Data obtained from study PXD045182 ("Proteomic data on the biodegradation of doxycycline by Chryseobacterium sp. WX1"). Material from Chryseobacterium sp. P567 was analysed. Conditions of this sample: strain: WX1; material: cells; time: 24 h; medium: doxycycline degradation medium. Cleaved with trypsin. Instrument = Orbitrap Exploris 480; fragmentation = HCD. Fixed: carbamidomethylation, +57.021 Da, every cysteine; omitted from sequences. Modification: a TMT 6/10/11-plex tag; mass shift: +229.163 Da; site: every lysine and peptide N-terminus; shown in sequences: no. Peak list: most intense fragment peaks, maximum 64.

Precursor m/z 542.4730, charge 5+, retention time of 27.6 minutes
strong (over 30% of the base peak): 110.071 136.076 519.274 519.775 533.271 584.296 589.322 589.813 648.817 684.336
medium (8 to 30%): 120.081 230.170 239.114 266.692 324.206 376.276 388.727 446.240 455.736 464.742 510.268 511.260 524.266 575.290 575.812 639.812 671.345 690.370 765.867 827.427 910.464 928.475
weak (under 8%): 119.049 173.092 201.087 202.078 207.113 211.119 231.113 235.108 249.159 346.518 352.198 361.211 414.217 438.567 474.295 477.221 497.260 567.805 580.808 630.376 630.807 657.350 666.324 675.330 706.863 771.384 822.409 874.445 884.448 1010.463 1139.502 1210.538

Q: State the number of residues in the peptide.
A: Its length is 18 residues.

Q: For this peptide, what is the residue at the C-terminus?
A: That is lysine (K).

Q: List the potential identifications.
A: MIDTHTHLYAEEFDEDRK 99%

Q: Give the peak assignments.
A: 136.076 -> immonium Y, 684.336 -> y9 2+, 110.071 -> immonium H, 519.775 -> y6 2+, 533.271 -> b7 2+, 648.817 -> y8 2+, 584.296 -> y7 2+, 589.322 -> b3, 589.813 -> b8 2+, 388.727 -> y4 2+, 524.266 -> b7-H2O 2+, 446.240 -> y5 2+, 120.081 -> immonium F, 266.692 -> y2 2+, 765.867 -> y10 2+, 230.170 -> cleaved tag, 928.475 -> b6, 324.206 -> y3 2+, 639.812 -> y8-H2O 2+, 575.290 -> y7-H2O 2+, 910.464 -> b6-H2O, 511.260 -> y6-NH3 2+, 671.345 -> b9 2+, 464.742 -> b6 2+, 827.427 -> b5, 239.114 -> internal-TH, 376.276 -> y1, 690.370 -> b4, 455.736 -> b6-H2O 2+, 361.211 -> b1, 414.217 -> b5 2+, 706.863 -> b10 2+, 201.087 -> internal-AE, 580.808 -> b8-H2O 2+, 474.295 -> b2, 771.384 -> b11 2+, 822.409 -> y11 2+, 477.221 -> internal-THTH, 211.119 -> internal-TH-CO, 207.113 -> internal-YA-CO, 173.092 -> internal-AE-CO, 675.330 -> y9-H2O 2+, 630.376 -> y3-NH3, 235.108 -> internal-YA, 874.445 -> y5-NH3, 352.198 -> internal-THL